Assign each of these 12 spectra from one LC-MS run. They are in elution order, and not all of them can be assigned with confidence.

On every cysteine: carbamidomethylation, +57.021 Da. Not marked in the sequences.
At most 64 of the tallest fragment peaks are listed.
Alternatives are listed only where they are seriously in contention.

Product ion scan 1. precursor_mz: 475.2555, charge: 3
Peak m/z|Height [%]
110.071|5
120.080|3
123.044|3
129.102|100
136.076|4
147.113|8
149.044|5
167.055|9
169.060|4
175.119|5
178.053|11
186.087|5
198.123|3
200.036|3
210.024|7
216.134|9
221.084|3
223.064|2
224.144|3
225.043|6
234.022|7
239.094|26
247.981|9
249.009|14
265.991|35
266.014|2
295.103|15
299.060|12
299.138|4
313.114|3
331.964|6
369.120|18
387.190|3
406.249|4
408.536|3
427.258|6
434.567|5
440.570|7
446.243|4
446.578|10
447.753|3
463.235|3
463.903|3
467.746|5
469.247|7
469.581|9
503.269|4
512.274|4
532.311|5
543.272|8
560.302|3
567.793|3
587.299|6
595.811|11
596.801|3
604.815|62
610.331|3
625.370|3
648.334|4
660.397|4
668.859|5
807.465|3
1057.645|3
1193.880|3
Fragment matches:
| m/z | ion |
|---|---|
| 147.113 | y1 +K |
| 532.311 | y4 +KQE |
| 660.397 | y5 +K |
| 807.465 | y6 +F |
| 447.753 | y7^2+ +S |
| 512.274 | y8^2+ +E |
| 604.815 | y10^2+ +GQ |
| 668.859 | y11^2+ +K |
| 446.243 | y11^3+ |
| 216.134 | b2 +SK |
| 129.102 | y1-18 |
| 387.190 | y3-17 |
| 503.269 | y8-18^2+ |
| 567.793 | y9-17^2+ |
| 595.811 | y10-18^2+ |
| 198.123 | b2-18 |
| 469.247 | parent-18^3+ |
| 469.581 | parent-17^3+ |
| 120.080 | imm F |
Candidates:
  SKGQESFKKQEK (99%)

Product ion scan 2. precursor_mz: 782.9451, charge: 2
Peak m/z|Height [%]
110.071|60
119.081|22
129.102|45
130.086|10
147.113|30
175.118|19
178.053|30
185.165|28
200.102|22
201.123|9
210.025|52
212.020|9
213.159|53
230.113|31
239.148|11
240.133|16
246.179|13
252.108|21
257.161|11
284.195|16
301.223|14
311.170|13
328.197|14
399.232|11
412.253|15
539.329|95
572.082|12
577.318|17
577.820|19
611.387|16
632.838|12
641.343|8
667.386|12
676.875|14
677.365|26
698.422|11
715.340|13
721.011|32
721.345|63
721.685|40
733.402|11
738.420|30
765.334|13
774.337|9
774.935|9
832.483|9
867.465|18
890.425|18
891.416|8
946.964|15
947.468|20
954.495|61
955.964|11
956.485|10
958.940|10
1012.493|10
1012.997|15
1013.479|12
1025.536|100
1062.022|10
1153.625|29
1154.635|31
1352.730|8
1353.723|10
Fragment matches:
| m/z | ion |
|---|---|
| 175.118 | y1 +R |
| 539.329 | y5 |
| 667.386 | y6 +Q |
| 738.420 | y7 +A |
| 867.465 | y8 +E |
| 954.495 | y9 +S |
| 1025.536 | y10 +A |
| 1153.625 | y11 +K |
| 577.318 | y11^2+ |
| 641.343 | y12^2+ +Q |
| 1352.730 | y13 +A |
| 676.875 | y13^2+ |
| 733.402 | y14^2+ +L |
| 213.159 | b2 +VL |
| 284.195 | b3 +A |
| 412.253 | b4 +Q |
| 611.387 | b6 +KA |
| 698.422 | b7 +S |
| 328.197 | y3-17 |
| 632.838 | y12-17^2+ |
| 185.165 | a2 |
| 200.102 | internal AQ |
| 257.161 | internal QK |
| 399.232 | internal AQKA |
| 577.820 | y11^2+ 13C |
| 1154.635 | y11 13C |
| 1353.723 | y13 13C |
Candidates:
  VLAQKASEAQPPVAR (99%)

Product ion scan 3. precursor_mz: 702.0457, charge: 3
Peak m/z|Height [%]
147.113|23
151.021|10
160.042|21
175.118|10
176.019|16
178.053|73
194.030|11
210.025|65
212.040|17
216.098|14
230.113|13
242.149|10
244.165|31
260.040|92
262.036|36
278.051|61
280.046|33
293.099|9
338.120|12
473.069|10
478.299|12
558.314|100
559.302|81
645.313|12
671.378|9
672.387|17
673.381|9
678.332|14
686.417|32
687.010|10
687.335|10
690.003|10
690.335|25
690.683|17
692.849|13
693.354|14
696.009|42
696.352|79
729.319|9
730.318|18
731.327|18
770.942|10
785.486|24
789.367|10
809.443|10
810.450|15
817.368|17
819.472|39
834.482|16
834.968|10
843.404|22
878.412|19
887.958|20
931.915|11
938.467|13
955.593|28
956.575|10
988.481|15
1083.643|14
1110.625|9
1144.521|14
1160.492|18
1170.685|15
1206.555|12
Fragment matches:
| m/z | ion |
|---|---|
| 147.113 | y1 +K |
| 955.593 | b9 |
| 478.299 | b9^2+ |
| 1083.643 | b11 +AG |
| 1170.685 | b12 +S |
Candidates:
  VSKISLVDLAGSERADSTGAK (60%)

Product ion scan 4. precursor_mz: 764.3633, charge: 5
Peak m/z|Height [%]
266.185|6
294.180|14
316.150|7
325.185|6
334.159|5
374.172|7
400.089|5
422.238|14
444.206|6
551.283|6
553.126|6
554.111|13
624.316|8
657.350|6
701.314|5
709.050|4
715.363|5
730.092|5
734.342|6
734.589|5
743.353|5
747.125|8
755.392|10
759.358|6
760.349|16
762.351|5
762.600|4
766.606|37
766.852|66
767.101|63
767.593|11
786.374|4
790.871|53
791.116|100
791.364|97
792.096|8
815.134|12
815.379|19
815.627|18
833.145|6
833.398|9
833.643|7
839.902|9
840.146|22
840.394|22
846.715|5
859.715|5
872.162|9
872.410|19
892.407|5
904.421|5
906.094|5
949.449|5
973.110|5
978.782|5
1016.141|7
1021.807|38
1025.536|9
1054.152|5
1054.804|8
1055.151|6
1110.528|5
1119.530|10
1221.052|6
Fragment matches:
| m/z | ion |
|---|---|
| 334.159 | y3 +ESV |
| 755.392 | y7 |
| 759.358 | y21^3+ |
| 374.172 | b3 +LME |
| 624.316 | b5 +LH |
| 743.353 | b15^2+ |
| 791.364 | b24^3+ |
| 978.782 | b29^3+ |
| 1021.807 | b30^3+ +E |
| 1054.152 | b31^3+ +P |
| 1119.530 | b33^3+ +PV |
| 316.150 | y3-18 |
| 444.206 | y4-18 |
| 734.342 | b15-18^2+ |
| 294.180 | internal PPV |
| 325.185 | internal PVQ |
| 422.238 | internal PPVQ |
| 551.283 | internal PPVQE |
Candidates:
  LMELHGEGSSSGKATGDETGAKVERADGYEPPVQESV (90%)

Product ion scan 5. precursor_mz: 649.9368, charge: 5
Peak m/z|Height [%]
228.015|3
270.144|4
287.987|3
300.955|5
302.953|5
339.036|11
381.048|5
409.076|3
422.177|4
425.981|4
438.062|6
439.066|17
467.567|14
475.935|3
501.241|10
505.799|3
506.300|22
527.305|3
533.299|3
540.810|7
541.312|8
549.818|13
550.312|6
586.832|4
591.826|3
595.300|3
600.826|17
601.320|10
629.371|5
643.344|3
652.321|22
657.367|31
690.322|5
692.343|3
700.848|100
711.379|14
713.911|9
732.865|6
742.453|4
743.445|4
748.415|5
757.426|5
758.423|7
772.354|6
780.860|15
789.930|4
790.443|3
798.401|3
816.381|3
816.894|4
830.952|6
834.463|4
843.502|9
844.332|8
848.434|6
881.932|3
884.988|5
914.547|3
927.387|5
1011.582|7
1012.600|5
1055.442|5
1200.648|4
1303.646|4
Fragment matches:
| m/z | ion |
|---|---|
| 501.241 | y4 |
| 711.379 | y6 +PL |
| 848.434 | y7 +H |
| 1303.646 | y11 |
| 652.321 | y11^2+ |
| 700.848 | y12^2+ +P |
| 467.567 | y12^3+ |
| 780.860 | y13^2+ +C |
| 816.381 | y14^2+ +A |
| 1200.648 | b10 |
| 600.826 | b10^2+ |
| 657.367 | b11^2+ +L |
| 713.911 | b12^2+ +L |
| 757.426 | b13^2+ +S |
| 772.354 | y13-17^2+ |
| 591.826 | b10-18^2+ |
| 748.415 | b13-18^2+ |
| 834.463 | b15-18^2+ |
| 690.322 | internal PPTQEH |
Candidates:
  LKEKTEQETLLLSTACPPTQEHPLPNDR (90%)

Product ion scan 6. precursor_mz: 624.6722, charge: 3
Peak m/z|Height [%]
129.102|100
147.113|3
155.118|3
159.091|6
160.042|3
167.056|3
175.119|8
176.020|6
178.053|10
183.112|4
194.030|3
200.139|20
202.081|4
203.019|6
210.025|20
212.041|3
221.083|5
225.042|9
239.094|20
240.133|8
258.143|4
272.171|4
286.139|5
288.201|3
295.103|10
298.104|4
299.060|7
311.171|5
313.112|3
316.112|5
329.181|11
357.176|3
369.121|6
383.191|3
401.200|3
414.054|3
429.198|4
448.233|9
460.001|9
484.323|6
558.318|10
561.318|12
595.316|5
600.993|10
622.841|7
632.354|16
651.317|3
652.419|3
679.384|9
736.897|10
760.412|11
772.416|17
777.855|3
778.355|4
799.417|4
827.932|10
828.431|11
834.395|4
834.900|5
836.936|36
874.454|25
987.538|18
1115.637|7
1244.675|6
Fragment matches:
| m/z | ion |
|---|---|
| 175.119 | y1 +R |
| 288.201 | y2 +L |
| 448.233 | y3 +C |
| 561.318 | y4 +L |
| 632.354 | y5 +A |
| 760.412 | y6 +Q |
| 874.454 | y7 +N |
| 987.538 | y8 +L |
| 1115.637 | y9 +K |
| 558.318 | y9^2+ |
| 1244.675 | y10 +E |
| 622.841 | y10^2+ |
| 679.384 | y11^2+ +I |
| 736.897 | y12^2+ +D |
| 772.416 | y13^2+ +A |
| 836.936 | y14^2+ +E |
| 600.993 | y15^3+ +K |
| 200.139 | b2 +AK |
| 329.181 | b3 +E |
| 827.932 | y14-18^2+ |
| 828.431 | y14-17^2+ |
| 183.112 | b2-17 |
| 311.171 | b3-18 |
| 383.191 | b4-17 |
| 240.133 | internal KE-18 |
| 258.143 | internal KE |
| 298.104 | internal EAD-18 |
| 316.112 | internal EAD |
| 429.198 | internal EADI |
Candidates:
  AKEADIEKLNQALCLR (99%)

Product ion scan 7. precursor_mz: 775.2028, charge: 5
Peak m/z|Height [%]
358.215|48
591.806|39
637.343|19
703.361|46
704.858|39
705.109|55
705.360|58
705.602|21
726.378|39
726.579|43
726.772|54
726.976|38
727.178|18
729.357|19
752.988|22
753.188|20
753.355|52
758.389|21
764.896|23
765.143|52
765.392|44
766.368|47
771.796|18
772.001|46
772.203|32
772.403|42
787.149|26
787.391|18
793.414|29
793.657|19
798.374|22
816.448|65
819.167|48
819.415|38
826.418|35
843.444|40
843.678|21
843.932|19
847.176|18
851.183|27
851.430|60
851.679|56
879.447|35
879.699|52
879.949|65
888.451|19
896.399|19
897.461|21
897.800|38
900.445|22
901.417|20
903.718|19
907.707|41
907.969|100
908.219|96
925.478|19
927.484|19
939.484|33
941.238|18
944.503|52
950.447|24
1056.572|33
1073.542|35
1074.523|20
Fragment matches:
| m/z | ion |
|---|---|
| 703.361 | y6 |
| 816.448 | y7 +L |
| 944.503 | y8 +Q |
| 591.806 | y10^2+ +TH |
| 826.418 | y22^3+ |
| 939.484 | y26^3+ |
| 726.378 | y33^5+ |
| 358.215 | b3 +LML |
| 1056.572 | b9 |
| 897.461 | b25^3+ |
| 927.484 | y8-17 |
| 771.796 | parent-17^5+ |
| 726.579 | y33^5+ 13C |
| 772.001 | parent-17^5+ 13C |
| 772.203 | parent-17^5+ 13C2 |
| 772.403 | parent-17^5+ 13C3 |
| 897.800 | b25^3+ 13C |
Candidates:
  LMLLEKDVNPGGKEETPGQRPAVTETHQLAELNEK (60%)

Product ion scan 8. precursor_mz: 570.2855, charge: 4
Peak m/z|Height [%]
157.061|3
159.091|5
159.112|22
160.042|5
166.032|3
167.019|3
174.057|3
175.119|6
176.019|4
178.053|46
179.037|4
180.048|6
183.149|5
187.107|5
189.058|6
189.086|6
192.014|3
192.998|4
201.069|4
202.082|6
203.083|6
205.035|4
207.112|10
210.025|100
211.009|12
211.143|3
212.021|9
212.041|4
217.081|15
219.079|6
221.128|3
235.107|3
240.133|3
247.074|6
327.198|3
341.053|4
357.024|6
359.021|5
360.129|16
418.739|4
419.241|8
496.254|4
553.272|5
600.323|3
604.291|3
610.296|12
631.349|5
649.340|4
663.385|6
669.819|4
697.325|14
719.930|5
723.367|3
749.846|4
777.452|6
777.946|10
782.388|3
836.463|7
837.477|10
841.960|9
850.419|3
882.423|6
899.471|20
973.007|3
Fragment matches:
| m/z | ion |
|---|---|
| 631.349 | y5 |
| 663.385 | y12^2+ |
| 719.930 | y13^2+ +L |
| 841.960 | y15^2+ +ED |
| 899.471 | y16^2+ +D |
| 973.007 | y17^2+ +F |
| 247.074 | b2 +MD |
| 219.079 | a2 |
Candidates:
  MDSFDEDLARPSGLLAQERK (90%)

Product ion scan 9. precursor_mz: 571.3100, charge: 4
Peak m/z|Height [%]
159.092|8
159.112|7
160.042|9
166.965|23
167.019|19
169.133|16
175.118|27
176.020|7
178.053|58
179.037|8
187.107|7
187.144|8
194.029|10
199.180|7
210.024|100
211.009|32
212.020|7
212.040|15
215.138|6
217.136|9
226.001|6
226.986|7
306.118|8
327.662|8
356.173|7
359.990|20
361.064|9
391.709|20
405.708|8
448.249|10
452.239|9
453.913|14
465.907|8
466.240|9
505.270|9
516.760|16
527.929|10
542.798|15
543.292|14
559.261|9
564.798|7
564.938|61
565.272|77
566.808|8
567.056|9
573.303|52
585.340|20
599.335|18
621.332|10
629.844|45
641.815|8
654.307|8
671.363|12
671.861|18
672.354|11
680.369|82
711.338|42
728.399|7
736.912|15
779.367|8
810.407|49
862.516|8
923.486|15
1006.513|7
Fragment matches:
| m/z | ion |
|---|---|
| 175.118 | y1 +R |
| 452.239 | y7^2+ |
| 516.760 | y8^2+ +E |
| 573.303 | y9^2+ +L |
| 629.844 | y10^2+ +L |
| 680.369 | y11^2+ +T |
| 453.913 | y11^3+ |
| 736.912 | y12^2+ +L |
| 711.338 | b7 |
| 356.173 | b7^2+ |
| 810.407 | b8 +V |
| 405.708 | b8^2+ |
| 923.486 | b9 +L |
| 621.332 | y10-17^2+ |
| 671.363 | y11-18^2+ |
| 728.399 | y12-17^2+ |
| 566.808 | parent-18^4+ |
| 567.056 | parent-17^4+ |
| 671.861 | y11-18^2+ 13C |
Candidates:
  GPVREGDVLTLLESEREARR (90%)

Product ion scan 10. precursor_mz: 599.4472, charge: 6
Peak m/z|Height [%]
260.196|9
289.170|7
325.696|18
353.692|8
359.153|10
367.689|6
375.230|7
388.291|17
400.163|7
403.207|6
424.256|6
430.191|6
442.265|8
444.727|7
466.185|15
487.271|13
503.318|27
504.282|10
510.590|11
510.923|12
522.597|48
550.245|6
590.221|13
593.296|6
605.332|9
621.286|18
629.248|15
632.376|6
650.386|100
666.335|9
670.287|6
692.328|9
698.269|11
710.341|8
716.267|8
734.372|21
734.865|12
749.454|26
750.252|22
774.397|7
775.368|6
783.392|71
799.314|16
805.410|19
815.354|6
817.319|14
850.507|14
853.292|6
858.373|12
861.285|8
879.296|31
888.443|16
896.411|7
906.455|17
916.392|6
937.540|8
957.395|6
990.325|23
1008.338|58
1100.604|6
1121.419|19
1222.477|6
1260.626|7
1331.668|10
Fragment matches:
| m/z | ion |
|---|---|
| 260.196 | y2 +LK |
| 388.291 | y3 +K |
| 503.318 | y4 +D |
| 650.386 | y5 +F |
| 325.696 | y5^2+ |
| 749.454 | y6 +V |
| 375.230 | y6^2+ |
| 850.507 | y7 +T |
| 937.540 | y8 +S |
| 1100.604 | y9 +Y |
| 1260.626 | y10 +C |
| 1331.668 | y11 +A |
| 666.335 | y11^2+ |
| 734.865 | y12^2+ +H |
| 783.392 | y13^2+ +P |
| 522.597 | y13^3+ |
| 815.354 | y20^3+ |
| 858.373 | y21^3+ +E |
| 442.265 | b4 |
| 605.332 | b5 +Y |
| 734.372 | b6 +E |
| 367.689 | b6^2+ |
| 805.410 | b7 +A |
| 403.207 | b7^2+ |
| 906.455 | b8 +T |
| 632.376 | y5-18 |
| 424.256 | b4-18 |
| 888.443 | b8-18 |
| 444.727 | b8-18^2+ |
| 359.153 | internal KDD |
| 430.191 | internal AKDD |
| 466.185 | internal PHAC |
| 504.282 | internal FDKL |
| 629.248 | internal PHACY |
Candidates:
  LAKEYEATLEECCAKDDPHACYSTVFDKLK (99%)

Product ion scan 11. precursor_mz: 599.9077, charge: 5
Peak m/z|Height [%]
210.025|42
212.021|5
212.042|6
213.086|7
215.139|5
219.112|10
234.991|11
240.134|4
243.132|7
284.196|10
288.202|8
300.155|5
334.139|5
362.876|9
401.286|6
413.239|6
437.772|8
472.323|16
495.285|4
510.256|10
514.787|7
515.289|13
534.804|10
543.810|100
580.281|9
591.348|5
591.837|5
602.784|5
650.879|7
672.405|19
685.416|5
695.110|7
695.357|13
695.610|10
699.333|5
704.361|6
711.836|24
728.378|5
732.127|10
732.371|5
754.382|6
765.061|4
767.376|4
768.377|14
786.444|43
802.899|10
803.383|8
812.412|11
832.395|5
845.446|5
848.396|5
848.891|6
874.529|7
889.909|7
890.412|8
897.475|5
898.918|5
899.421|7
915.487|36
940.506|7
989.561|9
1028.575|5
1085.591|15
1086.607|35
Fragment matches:
| m/z | ion |
|---|---|
| 874.529 | y7 |
| 437.772 | y7^2+ |
| 989.561 | y8 +D |
| 495.285 | y8^2+ |
| 1086.607 | y9 +P |
| 543.810 | y9^2+ |
| 362.876 | y9^3+ |
| 650.879 | y11^2+ +TL |
| 219.112 | b2 +AF |
| 334.139 | b3 +D |
| 704.361 | b6 +EKL |
| 711.836 | b12^2+ |
| 768.377 | b13^2+ +I |
| 848.396 | b14^2+ +C |
| 898.918 | b15^2+ +T |
| 534.804 | y9-18^2+ |
| 591.348 | y10-18^2+ |
| 591.837 | y10-17^2+ |
| 889.909 | b15-18^2+ |
| 890.412 | b15-17^2+ |
| 300.155 | internal ADI |
| 699.333 | internal PDTEKQ |
| 848.891 | b14^2+ 13C |
| 899.421 | b15^2+ 13C |
Candidates:
  AFDEKLFTFHADICTLPDTEKQIKK (90%)

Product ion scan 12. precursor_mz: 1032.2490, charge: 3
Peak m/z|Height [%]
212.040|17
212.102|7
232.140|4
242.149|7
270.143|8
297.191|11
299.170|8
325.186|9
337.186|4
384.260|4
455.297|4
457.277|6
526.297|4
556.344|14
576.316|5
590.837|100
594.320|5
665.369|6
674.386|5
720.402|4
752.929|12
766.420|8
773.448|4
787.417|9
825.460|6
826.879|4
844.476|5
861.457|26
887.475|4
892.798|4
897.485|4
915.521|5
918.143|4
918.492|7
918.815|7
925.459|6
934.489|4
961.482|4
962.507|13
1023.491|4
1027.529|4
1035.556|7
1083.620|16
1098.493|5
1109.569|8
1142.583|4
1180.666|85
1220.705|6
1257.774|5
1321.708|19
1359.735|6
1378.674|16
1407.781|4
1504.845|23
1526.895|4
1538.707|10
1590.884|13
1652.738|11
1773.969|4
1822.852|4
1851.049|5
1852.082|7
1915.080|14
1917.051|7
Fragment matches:
| m/z | ion |
|---|---|
| 674.386 | y8 |
| 773.448 | y9 +V |
| 844.476 | y10 +A |
| 915.521 | y11 +A |
| 1083.620 | y13 +PA |
| 1180.666 | y14 +P |
| 590.837 | y14^2+ |
| 1407.781 | y17 +GGL |
| 1504.845 | y18 +P |
| 752.929 | y18^2+ |
| 1773.969 | y21 +PAT |
| 455.297 | b5 |
| 556.344 | b6 +T |
| 897.485 | b9 +PPM(ox) |
| 1220.705 | b12 +PLL |
| 1590.884 | b16 |
| 1915.080 | b20 |
| 1526.895 | b16-64 |
| 212.102 | internal PGG |
| 242.149 | internal AAV |
| 270.143 | internal TPA |
| 325.186 | internal PGGL |
| 337.186 | internal PPAA |
| 665.369 | internal PPM(ox)PLL |
Candidates:
  VGKAVTPPM(ox)PLLTPATPGGLPPAAAVAAAAATAK (90%)

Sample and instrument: Species in the dataset: Homo sapiens and Mus musculus. Digestion protease: trypsin. Instrument used: Q Exactive.